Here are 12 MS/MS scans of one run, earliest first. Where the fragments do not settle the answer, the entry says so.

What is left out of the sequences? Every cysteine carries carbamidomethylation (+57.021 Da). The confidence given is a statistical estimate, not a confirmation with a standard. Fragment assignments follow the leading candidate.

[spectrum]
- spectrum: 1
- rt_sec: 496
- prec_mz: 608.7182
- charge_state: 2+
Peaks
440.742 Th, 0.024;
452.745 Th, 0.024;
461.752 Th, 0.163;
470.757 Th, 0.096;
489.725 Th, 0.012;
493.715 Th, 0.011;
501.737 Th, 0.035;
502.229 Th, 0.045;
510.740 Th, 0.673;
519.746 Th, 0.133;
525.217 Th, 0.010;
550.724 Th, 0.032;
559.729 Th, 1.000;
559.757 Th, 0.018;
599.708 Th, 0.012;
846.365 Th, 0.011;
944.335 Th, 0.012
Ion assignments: 944.34 is b7-H3PO4; 559.73 is p-H3PO4^2; 599.71 is p-H2O^2
Top hit: CS(+79.97)YIS(+79.97)RDR (prob. 40%) / CSY(+79.97)IS(+79.97)RDR (prob. 10%) / CS(+79.97)Y(+79.97)ISRDR (prob. 10%)
The fragments leave the site open.
Observed mass: 1215.422 Da

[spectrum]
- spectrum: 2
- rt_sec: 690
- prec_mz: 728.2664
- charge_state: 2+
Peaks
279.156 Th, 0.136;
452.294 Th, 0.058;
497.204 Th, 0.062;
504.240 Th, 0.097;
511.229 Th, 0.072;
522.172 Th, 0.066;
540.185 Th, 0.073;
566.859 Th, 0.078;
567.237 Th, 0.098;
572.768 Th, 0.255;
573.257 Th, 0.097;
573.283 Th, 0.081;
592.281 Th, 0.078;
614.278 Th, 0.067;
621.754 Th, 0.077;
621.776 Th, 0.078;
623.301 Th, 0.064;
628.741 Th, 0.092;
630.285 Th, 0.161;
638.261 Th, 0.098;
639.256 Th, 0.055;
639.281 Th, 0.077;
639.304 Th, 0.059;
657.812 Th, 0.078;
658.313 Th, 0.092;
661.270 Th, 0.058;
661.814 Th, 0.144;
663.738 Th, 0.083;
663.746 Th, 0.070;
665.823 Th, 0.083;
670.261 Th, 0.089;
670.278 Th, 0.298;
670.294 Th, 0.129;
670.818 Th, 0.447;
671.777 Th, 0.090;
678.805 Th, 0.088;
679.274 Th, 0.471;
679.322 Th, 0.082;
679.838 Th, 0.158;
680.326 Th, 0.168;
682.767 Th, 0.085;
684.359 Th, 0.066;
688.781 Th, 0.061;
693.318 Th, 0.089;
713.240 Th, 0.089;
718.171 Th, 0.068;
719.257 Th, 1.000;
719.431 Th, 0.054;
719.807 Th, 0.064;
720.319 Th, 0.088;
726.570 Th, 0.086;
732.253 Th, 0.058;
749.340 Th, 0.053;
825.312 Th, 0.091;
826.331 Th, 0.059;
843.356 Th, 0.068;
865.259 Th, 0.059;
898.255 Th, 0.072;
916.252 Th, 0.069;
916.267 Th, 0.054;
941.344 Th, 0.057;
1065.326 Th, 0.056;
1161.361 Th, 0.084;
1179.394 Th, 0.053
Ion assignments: 504.24 is y4; 749.34 is y7; 663.75 is y11^2; 540.19 is b4; 865.26 is b7; 1065.33 is y9-H2O; 522.17 is b4-H2O; 1161.36 is b10-NH3; 679.27 is p-H3PO4^2; 719.26 is p-H2O^2
Top hit: ERSS(+79.97)S(+79.97)ASSPEMK (prob. 25%) / ERS(+79.97)S(+79.97)SASSPEMK (prob. 15%) / ERS(+79.97)SS(+79.97)ASSPEMK (prob. 10%) / ERSS(+79.97)SASS(+79.97)PEMK (prob. 10%)
The fragments leave the site open.
Observed mass: 1454.518 Da

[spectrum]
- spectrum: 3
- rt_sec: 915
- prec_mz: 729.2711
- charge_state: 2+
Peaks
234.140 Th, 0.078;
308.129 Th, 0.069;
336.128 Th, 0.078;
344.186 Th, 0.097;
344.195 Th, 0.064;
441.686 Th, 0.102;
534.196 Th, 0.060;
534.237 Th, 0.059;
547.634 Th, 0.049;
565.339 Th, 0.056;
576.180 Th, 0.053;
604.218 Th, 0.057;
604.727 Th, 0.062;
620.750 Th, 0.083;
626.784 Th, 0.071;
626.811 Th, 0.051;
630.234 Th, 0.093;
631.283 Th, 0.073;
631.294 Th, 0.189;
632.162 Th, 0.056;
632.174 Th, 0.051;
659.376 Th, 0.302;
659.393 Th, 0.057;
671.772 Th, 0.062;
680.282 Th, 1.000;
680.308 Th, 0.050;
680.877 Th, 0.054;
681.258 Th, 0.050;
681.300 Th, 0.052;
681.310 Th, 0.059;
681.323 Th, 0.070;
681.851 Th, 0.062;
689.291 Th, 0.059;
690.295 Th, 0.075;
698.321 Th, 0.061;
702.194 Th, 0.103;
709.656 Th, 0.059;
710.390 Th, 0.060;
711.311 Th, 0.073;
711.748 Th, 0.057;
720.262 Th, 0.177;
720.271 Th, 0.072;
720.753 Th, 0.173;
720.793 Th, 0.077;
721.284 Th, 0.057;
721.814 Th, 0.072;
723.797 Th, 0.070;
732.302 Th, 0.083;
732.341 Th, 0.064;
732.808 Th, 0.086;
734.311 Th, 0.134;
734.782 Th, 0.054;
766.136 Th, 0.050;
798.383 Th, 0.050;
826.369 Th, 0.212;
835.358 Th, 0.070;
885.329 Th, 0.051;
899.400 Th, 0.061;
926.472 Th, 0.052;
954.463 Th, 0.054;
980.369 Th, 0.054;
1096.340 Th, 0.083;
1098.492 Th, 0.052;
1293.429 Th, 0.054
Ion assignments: 659.38 is y6; 826.37 is y7; 630.23 is y10^2; 336.13 is b3; 632.17 is b5; 1096.34 is b9; 344.20 is y3-H2O; 534.20 is b5-H3PO4; 1293.43 is b11-H2O; 680.28 is p-H3PO4^2; 720.26 is p-H2O^2; 720.75 is p-NH3^2
Top hit: (-17.03)-QSHS(+79.97)ES(+79.97)PSLQSK (prob. 85%)
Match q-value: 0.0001 | Observed mass: 1456.528 Da

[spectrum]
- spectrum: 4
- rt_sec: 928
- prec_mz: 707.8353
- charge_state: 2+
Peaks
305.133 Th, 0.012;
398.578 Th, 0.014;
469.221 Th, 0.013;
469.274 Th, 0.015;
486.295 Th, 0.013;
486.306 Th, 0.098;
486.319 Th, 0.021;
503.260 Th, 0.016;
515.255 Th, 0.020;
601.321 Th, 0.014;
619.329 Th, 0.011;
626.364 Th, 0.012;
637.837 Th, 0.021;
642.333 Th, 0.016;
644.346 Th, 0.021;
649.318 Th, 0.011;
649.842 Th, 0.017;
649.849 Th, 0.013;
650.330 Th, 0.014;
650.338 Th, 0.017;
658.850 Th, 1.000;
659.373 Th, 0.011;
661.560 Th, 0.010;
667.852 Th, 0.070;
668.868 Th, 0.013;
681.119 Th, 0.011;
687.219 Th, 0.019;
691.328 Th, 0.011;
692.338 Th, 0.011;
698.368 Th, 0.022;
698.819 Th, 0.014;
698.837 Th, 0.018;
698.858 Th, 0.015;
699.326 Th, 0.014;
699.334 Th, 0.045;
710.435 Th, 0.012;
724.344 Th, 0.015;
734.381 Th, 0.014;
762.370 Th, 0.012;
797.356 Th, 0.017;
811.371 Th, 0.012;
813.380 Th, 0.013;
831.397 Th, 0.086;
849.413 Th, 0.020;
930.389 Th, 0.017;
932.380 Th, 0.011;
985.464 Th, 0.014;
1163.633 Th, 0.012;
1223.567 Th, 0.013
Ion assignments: 486.31 is y4; 724.34 is y6; 811.37 is y7; 503.26 is b5; 691.33 is b7; 762.37 is b8; 469.27 is y4-NH3; 626.36 is y6-H3PO4; 831.40 is b9-H3PO4; 515.26 is b11-H3PO4^2; 734.38 is a8; 658.85 is p-H3PO4^2; 698.84 is p-H2O^2; 699.33 is p-NH3^2
Top hit: RSATSTSAS(+79.97)PTLR (prob. 95%)
Observed mass: 1413.656 Da

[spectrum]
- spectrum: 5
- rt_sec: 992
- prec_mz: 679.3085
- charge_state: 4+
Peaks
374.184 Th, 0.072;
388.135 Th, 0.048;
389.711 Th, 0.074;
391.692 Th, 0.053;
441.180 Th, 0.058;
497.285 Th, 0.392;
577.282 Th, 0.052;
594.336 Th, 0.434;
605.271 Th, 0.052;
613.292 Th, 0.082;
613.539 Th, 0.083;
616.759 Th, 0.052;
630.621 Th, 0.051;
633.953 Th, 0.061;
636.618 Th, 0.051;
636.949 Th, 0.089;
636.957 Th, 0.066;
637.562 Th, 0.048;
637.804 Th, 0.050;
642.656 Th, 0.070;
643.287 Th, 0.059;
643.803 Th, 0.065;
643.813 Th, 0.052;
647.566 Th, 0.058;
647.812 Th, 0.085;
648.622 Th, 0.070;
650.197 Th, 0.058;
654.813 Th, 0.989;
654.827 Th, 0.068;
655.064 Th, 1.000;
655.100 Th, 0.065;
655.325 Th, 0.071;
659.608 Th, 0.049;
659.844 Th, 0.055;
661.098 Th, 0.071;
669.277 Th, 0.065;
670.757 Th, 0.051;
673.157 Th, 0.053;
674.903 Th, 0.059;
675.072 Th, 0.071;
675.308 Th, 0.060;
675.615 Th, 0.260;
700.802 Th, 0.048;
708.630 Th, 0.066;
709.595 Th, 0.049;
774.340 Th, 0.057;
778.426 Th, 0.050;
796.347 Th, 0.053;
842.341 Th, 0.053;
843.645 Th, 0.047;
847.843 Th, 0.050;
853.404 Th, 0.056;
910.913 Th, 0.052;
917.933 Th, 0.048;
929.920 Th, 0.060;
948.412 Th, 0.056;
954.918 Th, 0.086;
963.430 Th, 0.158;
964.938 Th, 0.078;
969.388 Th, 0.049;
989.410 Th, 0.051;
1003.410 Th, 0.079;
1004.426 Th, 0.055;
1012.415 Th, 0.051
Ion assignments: 497.29 is y5; 594.34 is y6; 778.43 is y8; 389.71 is y8^2; 659.84 is y13^2; 853.40 is y16^2; 917.93 is y17^2; 613.29 is y22^4; 1012.42 is b17^2; 391.69 is b7-H3PO4^2; 963.43 is b17-H3PO4^2; 1003.41 is b17-H2O^2; 654.81 is p-H3PO4^4; 388.14 is internal EEE; 613.54 is y22^4 13C; 655.06 is p-H3PO4^4 13C
Top hit: S(+79.97)PSRDKEEEEEERPGTSPPPAPGR (prob. 70%) / SPS(+79.97)RDKEEEEEERPGTSPPPAPGR (prob. 15%)
The fragments leave the site open.
Observed mass: 2713.205 Da

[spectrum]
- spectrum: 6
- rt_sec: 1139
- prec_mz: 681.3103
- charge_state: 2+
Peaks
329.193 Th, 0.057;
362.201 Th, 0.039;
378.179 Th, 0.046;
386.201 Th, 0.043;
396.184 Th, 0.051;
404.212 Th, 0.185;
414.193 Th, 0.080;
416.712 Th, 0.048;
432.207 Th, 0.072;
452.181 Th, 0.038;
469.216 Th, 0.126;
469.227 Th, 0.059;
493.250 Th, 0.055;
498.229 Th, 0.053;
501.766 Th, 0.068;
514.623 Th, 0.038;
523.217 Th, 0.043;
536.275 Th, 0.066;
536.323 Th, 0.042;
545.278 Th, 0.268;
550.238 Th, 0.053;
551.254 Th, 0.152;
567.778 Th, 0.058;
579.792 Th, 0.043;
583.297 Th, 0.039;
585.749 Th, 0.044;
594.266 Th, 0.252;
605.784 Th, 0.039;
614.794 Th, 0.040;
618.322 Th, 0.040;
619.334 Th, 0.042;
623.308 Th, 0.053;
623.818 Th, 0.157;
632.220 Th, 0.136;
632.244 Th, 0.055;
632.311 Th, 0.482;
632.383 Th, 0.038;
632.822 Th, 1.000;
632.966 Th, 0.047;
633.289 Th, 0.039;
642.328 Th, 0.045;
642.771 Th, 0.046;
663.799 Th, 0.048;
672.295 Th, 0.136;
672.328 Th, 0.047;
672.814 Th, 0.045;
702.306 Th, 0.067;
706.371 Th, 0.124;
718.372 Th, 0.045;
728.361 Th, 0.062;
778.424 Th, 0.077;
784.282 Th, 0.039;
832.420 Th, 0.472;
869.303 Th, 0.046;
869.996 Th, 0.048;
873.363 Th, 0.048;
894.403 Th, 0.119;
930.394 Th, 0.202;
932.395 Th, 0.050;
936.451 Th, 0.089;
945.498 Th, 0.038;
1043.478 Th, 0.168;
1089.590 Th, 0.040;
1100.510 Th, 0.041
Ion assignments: 362.20 is y3; 619.33 is y6; 706.37 is y7; 873.36 is y8; 930.39 is y9; 1043.48 is y10; 1100.51 is y11; 594.27 is y12^2; 432.21 is b5; 832.42 is y9-H3PO4; 416.71 is y9-H3PO4^2; 945.50 is y10-H3PO4; 501.77 is y11-H3PO4^2; 545.28 is y12-H3PO4^2; 585.75 is y12-NH3^2; 414.19 is b5-H2O; 702.31 is b9-H3PO4; 869.30 is b10-H2O; 404.21 is a5; 632.31 is p-H3PO4^2; 672.30 is p-H2O^2
Top hit: SSSGLGS(+79.97)SGSLSQK (prob. 90%)
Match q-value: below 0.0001 | Observed mass: 1360.606 Da

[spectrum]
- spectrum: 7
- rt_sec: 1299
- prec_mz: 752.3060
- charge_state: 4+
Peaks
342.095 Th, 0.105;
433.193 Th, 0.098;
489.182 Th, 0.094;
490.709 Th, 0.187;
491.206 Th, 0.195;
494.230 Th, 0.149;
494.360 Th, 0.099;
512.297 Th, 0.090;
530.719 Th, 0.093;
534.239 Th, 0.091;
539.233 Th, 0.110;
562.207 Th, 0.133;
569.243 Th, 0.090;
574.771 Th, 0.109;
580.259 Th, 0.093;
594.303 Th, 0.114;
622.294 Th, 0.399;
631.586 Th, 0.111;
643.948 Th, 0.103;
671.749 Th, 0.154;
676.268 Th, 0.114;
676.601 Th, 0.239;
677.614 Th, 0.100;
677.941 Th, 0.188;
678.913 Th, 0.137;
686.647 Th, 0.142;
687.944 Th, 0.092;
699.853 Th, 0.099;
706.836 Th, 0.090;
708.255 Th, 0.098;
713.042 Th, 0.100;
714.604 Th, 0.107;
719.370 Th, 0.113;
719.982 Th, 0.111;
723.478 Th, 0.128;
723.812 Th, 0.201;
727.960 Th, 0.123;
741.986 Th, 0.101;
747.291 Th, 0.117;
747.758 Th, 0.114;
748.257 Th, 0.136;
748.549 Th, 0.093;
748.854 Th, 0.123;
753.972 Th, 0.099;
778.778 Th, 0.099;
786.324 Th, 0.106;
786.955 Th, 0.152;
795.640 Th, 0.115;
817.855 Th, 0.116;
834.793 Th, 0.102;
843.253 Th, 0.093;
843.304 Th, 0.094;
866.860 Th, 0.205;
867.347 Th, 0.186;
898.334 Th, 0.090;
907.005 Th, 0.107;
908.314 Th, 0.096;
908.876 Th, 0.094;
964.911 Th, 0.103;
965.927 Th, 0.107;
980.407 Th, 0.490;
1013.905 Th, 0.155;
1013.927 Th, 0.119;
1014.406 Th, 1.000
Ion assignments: 1013.91 is y17^2; 676.27 is y17^3; 795.64 is y20^3; 494.23 is b4; 622.29 is b5; 433.19 is b7^2; 980.41 is b8; 490.71 is b8^2; 539.23 is b9^2; 964.91 is y17-H3PO4^2; 530.72 is b9-NH3^2; 580.26 is b10-NH3^2; 594.30 is a5; 491.21 is b8^2 13C; 676.60 is y17^3 13C
Top hit: HQEVQDQDPVFQGSDSSGY(+79.97)QS(+79.97)DHKK (prob. 15%) / HQEVQDQDPVFQGSDS(+79.97)SGYQS(+79.97)DHKK (prob. 15%) / HQEVQDQDPVFQGS(+79.97)DSSGYQS(+79.97)DHKK (prob. 15%) / HQEVQDQDPVFQGSDSS(+79.97)GYQS(+79.97)DHKK (prob. 10%)
The fragments leave the site open.
Observed mass: 3005.195 Da

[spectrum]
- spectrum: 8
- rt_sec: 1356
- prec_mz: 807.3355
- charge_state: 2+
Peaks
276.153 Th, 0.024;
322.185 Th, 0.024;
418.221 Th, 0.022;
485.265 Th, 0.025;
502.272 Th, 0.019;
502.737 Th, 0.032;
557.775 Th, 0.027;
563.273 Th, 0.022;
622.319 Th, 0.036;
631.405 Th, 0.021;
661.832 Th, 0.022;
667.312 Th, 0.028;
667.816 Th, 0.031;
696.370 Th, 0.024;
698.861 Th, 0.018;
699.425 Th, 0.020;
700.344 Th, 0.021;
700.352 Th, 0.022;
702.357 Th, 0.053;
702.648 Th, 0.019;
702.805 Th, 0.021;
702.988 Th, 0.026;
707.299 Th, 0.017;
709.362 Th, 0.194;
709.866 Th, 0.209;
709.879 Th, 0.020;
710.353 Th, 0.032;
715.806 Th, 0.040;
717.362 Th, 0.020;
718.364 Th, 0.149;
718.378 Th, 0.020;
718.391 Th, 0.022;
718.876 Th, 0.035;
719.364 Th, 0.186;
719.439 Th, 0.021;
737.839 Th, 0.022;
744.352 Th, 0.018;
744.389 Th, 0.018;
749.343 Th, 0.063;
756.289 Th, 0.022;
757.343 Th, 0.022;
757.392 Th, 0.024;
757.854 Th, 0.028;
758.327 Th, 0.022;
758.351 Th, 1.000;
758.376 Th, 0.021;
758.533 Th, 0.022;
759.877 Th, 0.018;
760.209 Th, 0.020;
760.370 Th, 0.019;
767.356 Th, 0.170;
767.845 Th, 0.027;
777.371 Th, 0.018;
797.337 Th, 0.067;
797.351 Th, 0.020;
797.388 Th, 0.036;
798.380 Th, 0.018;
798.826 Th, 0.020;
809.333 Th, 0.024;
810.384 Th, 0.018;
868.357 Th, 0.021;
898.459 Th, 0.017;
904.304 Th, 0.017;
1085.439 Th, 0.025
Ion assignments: 322.19 is y2; 622.32 is y4; 719.36 is y5; 868.36 is y6-H2O; 502.27 is b4-H3PO4; 797.34 is b6-H3PO4; 758.35 is p-H3PO4^2; 798.83 is p-NH3^2
Top hit: IYRS(+79.97)QS(+79.97)PHYFR (prob. 75%) / IY(+79.97)RSQS(+79.97)PHYFR (prob. 10%)
The fragments leave the site open.
Observed mass: 1612.656 Da

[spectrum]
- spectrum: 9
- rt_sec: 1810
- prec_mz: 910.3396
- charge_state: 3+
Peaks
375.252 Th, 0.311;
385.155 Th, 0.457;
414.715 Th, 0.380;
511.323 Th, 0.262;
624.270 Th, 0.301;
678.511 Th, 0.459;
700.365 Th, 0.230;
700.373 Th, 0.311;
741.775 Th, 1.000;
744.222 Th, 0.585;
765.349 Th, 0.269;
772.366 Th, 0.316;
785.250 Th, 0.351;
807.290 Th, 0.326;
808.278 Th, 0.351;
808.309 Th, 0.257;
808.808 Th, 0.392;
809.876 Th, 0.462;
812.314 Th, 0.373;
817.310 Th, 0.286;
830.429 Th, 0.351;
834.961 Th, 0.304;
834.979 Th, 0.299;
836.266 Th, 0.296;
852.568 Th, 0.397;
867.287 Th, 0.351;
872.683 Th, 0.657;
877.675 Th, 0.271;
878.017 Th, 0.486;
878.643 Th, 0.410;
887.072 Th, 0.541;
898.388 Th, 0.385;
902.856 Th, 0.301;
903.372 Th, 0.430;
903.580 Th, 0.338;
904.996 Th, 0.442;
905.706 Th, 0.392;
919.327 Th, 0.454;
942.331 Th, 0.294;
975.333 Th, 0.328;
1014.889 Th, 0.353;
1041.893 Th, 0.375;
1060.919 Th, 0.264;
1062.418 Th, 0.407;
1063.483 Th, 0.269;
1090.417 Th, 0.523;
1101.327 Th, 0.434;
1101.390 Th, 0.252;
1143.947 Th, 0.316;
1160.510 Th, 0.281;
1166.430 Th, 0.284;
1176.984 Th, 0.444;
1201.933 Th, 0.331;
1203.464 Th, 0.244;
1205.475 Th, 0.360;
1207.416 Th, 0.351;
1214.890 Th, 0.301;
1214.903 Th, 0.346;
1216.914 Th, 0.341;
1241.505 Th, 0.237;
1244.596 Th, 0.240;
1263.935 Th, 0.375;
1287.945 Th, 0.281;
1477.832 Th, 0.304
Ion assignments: 511.32 is y5; 765.35 is y7; 1160.51 is y10; 1207.42 is y20^2; 785.25 is b13^2; 1214.90 is b20^2; 1201.93 is y21-H3PO4^2; 1101.33 is b18-NH3^2; 877.68 is p-H3PO4^3; 878.02 is p-H3PO4^3 13C
Top hit: LDSSEMDHS(+79.97)ENEDYTMSS(+79.97)PLPGK (prob. 15%) / LDSSEMDHS(+79.97)ENEDYTMS(+79.97)SPLPGK (prob. 10%) / LDSS(+79.97)EMDHSENEDYTMSS(+79.97)PLPGK (prob. 10%) / LDSS(+79.97)EMDHSENEDYTMS(+79.97)SPLPGK (prob. 5%)
The fragments leave the site open.
Observed mass: 2727.997 Da

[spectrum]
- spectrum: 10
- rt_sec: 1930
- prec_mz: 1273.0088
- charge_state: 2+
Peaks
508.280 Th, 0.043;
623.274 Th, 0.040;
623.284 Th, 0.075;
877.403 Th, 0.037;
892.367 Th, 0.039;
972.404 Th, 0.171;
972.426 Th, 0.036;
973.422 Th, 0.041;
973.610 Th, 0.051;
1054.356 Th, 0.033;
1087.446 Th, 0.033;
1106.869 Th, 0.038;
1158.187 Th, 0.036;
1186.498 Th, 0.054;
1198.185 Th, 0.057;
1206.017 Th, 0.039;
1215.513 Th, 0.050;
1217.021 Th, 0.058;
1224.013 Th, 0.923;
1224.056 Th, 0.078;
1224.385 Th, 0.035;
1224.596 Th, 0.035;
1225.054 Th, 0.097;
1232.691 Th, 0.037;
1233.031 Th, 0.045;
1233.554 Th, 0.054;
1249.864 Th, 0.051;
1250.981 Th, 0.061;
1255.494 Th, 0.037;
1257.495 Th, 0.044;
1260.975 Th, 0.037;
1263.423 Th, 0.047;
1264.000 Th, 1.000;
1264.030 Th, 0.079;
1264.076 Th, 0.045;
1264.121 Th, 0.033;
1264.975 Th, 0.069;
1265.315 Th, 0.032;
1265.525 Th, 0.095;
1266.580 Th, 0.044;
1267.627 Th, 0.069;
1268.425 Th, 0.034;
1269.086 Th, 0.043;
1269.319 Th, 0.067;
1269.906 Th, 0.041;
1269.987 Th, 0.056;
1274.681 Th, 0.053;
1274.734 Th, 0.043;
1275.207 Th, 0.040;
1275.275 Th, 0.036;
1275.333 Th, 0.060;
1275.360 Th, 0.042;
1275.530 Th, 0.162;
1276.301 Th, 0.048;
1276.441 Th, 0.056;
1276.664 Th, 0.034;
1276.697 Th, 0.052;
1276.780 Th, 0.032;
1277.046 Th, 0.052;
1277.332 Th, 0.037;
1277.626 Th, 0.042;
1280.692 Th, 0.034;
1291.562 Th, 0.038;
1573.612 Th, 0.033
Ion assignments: 623.27 is y5; 972.40 is y8; 1087.45 is y9; 877.40 is b7; 1291.56 is b10; 1573.61 is b12; 1224.01 is p-H3PO4^2; 1264.00 is p-H2O^2
Top hit: ENVEYIEREES(+79.97)DGEYDEFGR (prob. 90%)
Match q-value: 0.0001 | Observed mass: 2544.003 Da

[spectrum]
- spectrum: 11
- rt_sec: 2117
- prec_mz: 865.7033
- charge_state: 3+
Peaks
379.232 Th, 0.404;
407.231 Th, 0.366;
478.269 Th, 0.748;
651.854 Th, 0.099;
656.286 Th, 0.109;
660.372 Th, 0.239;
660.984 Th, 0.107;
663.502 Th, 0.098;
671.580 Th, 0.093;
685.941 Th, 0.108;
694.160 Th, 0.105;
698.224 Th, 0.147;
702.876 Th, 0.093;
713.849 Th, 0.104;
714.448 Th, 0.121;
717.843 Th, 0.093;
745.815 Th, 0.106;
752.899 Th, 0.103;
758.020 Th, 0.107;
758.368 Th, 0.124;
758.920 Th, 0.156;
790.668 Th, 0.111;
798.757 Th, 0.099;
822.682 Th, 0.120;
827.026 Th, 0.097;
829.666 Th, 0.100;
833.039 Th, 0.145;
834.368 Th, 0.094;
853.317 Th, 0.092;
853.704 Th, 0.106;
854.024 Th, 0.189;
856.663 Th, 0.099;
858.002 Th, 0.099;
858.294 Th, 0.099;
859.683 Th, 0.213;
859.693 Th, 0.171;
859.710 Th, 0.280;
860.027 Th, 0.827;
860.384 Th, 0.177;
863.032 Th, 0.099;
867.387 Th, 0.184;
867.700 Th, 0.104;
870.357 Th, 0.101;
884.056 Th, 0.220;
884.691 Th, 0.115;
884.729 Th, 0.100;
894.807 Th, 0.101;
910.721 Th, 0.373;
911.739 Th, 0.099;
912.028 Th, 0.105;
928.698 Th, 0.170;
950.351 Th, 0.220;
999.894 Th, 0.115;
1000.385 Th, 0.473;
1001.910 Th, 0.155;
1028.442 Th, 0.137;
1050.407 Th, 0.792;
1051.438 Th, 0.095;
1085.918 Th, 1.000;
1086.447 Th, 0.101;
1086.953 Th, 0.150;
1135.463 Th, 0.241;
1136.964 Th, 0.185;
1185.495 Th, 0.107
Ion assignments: 858.29 is y14^2; 950.35 is y16^2; 999.89 is y17^2; 1050.41 is y18^2; 1085.92 is y19^2; 1135.46 is y20^2; 822.68 is y22^3; 798.76 is y13-H2O^2; 407.23 is b4-H2O; 478.27 is b5-H2O; 660.37 is b13-H2O^2; 833.04 is p-H3PO4^3; 859.69 is p-H2O^3; 860.03 is p-NH3^3
Top hit: EPVVATVALTEARDSDS(+79.97)S(+79.97)DTDEK (prob. 25%) / EPVVATVALTEARDS(+79.97)DS(+79.97)SDTDEK (prob. 15%) / EPVVATVALTEARDS(+79.97)DSS(+79.97)DTDEK (prob. 15%) / EPVVATVALT(+79.97)EARDSDS(+79.97)SDTDEK (prob. 5%)
The fragments leave the site open.
Observed mass: 2594.088 Da

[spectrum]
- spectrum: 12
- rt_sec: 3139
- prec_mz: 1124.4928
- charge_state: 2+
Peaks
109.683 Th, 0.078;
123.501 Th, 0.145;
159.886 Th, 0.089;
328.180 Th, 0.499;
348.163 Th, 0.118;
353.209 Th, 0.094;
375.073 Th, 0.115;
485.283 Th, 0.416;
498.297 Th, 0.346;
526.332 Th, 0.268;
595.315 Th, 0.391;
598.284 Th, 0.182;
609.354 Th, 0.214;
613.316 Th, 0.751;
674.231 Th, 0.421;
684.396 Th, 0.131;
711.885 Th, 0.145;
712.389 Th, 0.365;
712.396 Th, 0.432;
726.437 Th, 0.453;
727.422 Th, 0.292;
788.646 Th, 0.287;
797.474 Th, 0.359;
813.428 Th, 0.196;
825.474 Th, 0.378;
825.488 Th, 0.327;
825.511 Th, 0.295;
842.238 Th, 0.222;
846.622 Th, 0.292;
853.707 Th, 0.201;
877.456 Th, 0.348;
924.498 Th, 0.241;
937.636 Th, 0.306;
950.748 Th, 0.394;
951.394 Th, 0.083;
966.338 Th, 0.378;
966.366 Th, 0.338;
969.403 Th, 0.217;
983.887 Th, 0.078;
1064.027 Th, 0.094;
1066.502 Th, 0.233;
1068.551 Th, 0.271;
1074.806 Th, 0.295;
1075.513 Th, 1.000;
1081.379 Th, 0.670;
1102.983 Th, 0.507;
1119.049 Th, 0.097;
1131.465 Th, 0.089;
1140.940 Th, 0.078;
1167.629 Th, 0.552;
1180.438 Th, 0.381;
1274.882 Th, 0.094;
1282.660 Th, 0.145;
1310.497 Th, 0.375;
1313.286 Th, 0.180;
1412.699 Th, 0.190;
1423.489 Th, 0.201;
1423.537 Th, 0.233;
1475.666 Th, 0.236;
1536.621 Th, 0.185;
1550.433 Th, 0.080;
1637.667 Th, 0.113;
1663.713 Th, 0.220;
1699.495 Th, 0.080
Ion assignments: 966.34 is y8; 1081.38 is y9; 1180.44 is y10; 1423.54 is y12; 1536.62 is y13; 498.30 is b5; 613.32 is b6; 712.39 is b7; 825.47 is b8; 1068.55 is b10; 1167.63 is b11; 1282.66 is b12; 595.32 is b6-H2O; 1637.67 is b14-NH3; 684.40 is a7; 797.47 is a8; 1075.51 is p-H3PO4^2
Top hit: VADVLDVLNEVDEY(+79.97)SGSSEK (prob. 70%) / VADVLDVLNEVDEYSGSS(+79.97)EK (prob. 10%) / VADVLDVLNEVDEYSGS(+79.97)SEK (prob. 10%)
The fragments leave the site open.
Observed mass: 2246.971 Da

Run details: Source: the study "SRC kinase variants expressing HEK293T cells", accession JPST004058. The sample originates from Homo sapiens. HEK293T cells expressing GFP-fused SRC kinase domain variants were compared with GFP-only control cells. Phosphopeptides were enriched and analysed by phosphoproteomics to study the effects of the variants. Recorded for this sample: strain: HEK293T; material: cell lysate; extract: TiO2 phosphopeptide enrichment; genotype: GFP only (control). Proteolysis was carried out with trypsin.